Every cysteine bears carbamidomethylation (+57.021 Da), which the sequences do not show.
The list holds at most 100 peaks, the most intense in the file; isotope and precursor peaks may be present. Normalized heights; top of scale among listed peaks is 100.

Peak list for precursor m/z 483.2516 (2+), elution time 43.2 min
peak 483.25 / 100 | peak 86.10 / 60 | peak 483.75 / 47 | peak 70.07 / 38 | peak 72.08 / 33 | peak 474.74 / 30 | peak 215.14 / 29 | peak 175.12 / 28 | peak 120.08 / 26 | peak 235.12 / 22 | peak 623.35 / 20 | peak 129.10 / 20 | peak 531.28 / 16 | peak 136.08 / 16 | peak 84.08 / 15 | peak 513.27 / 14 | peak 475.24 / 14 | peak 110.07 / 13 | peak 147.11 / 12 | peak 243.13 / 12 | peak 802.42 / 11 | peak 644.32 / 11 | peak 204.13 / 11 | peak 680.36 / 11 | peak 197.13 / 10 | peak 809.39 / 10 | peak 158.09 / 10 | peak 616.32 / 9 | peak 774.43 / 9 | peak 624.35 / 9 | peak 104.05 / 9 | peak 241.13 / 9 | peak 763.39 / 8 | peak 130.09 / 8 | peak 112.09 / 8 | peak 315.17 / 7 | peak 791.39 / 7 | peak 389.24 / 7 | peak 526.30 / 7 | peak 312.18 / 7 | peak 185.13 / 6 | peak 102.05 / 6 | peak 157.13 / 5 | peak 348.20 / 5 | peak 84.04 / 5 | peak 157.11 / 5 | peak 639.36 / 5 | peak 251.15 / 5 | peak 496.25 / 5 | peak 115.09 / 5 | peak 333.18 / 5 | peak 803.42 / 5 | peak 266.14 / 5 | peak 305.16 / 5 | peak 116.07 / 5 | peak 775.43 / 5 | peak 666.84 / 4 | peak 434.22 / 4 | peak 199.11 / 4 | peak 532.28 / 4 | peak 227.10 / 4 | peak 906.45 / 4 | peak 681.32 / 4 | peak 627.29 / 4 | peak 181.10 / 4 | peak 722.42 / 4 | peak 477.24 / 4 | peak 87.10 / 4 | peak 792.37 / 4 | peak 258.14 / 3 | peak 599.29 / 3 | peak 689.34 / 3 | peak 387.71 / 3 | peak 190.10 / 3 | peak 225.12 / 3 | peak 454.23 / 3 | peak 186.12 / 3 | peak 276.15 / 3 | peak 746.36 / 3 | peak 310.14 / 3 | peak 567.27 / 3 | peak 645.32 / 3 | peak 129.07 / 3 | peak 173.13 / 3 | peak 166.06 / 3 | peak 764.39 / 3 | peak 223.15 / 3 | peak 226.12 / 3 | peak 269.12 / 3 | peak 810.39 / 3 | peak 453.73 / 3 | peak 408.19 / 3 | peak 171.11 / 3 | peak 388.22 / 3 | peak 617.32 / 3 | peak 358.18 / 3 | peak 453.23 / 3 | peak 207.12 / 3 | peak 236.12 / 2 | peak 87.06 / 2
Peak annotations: 175.12: y(1), 453.23: y(3), 567.27: y(4), 680.36: y(5), 809.39: y(6), 513.27: b(4), 644.32: b(5), 791.39: b(6), 157.11: y(1)-18, 158.09: y(1)-17, 305.16: y(2)-17, 792.37: y(6)-17, 269.12: b(2)-17, 496.25: b(4)-17, 627.29: b(5)-17, 616.32: a(5), 763.39: a(6), 474.74: precursor-17^2, 483.25: precursor^2, 84.04: imm. E-18, 86.10: imm. L/I, 87.06: imm. N, 102.05: imm. E, 104.05: imm. M, 112.09: imm. R-17, 120.08: imm. F, 87.10: imm. L/I M+1, 475.24: precursor-17^2 M+1, 483.75: precursor^2 M+1, 617.32: a(5) M+1, 645.32: b(5) M+1, 764.39: a(6) M+1, 810.39: y(6) M+1
Rank 1: RELNMFR (0.99)
Formula: C41H68N14O11S
Calculated mass: 964.4913 Da
Precursor mass error: -2.7 ppm
Share of listed intensity explained: 48%
Backbone bonds with an ion: 6 of 6
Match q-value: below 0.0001
Source protein: Vitellogenin (MEDL_8662, A0A8S3QDI8)
Probable co-eluting peptide: LSNRPAYLPTEGK (3+, m/z 482.60): 147.11: y(1), 204.13: y(2), 315.17: b(3), 333.18: y(3), 434.22: y(4), 531.28: y(5), 639.36: b(6), 802.42: b(7)

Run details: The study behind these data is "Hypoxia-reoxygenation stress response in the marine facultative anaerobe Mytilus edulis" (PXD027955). Organism of origin: Mytilus edulis. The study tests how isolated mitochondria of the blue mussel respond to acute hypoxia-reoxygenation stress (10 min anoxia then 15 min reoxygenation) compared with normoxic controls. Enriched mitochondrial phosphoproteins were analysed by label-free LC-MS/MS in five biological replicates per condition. Experimental condition: material: digestive gland mitochondria; extract: phosphoprotein enrichment; treatment: hypoxia-reoxygenation (10 min anoxia, 15 min reoxygenation). Protease used: trypsin. Tandem mass spectra were obtained on Q Exactive.